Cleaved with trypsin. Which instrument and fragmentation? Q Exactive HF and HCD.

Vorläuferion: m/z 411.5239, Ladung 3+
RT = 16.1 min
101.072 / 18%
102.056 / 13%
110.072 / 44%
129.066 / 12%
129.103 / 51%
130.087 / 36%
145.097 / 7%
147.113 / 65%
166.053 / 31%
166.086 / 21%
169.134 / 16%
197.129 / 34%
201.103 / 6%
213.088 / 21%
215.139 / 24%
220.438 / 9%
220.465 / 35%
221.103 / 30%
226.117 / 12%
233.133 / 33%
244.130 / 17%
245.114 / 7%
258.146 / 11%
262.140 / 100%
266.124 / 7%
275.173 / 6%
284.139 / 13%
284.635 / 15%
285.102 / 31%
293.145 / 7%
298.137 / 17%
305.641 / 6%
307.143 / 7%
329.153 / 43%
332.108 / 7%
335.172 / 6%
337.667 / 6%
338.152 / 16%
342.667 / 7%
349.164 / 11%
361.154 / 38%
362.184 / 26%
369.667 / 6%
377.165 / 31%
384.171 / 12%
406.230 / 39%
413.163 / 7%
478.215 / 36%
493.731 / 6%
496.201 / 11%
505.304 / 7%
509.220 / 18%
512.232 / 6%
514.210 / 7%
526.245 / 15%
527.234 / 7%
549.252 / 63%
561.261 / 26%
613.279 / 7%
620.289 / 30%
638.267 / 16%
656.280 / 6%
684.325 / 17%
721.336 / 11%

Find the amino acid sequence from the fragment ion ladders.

The precursor ion at m/z 411.5239 carries charge 3+, so its neutral mass is 1231.550 Da.

y series, C-terminal residue first, counted from water plus a proton (19.018):
y1 147.113: +128.095 = K
y2 262.140: +115.027 = D
y3 377.165: +115.025 = D
y4 478.215: +101.050 = T
y5 549.252: +71.037 = A
y6 620.289: +71.037 = A
y7 721.336: +101.047 = T
Last y ion to MH+: 511.22 = a gap that this step does not resolve

b series, read from the N-terminus, beginning at a proton (1.007):
b? 384.171: +383.164 = a gap that this step does not resolve
b? 512.232: +128.061 = Q
b? 613.279: +101.047 = T

Putting the steps together: [383.164]QTAATDDK. This is not a full sequence.

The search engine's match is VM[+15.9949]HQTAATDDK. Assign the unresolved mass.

383.164: VM[+15.9949]H, 383.163 by calculation
Total: 1231.550 Da calculated, 1231.550 Da from the precursor.

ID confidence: high
Peak identities: 262.140 [y2]; 147.113 [y1]; 549.252 [y5]; 129.103 [y1-H2O]; 110.072 [imm. H]; 130.087 [y1-NH3]; 478.215 [y4]; 285.102 [int(M[+15.9949]H)]; 377.165 [y3]; 620.289 [y6]; 101.072 [imm. Q]; 298.137 [b5-H2O^2]; 244.130 [y2-H2O]; 384.171 [b3]; 721.336 [y7]; 514.210 [int(M[+15.9949]HQT)]; 413.163 [int(M[+15.9949]HQ)]; 332.108 [int(TDD)]; 307.143 [b5^2]; 613.279 [b5]; 266.124 [y5-H2O^2]; 245.114 [y2-NH3]; 369.667 [b7-NH3^2]; 493.731 [y9^2]; 512.232 [b4]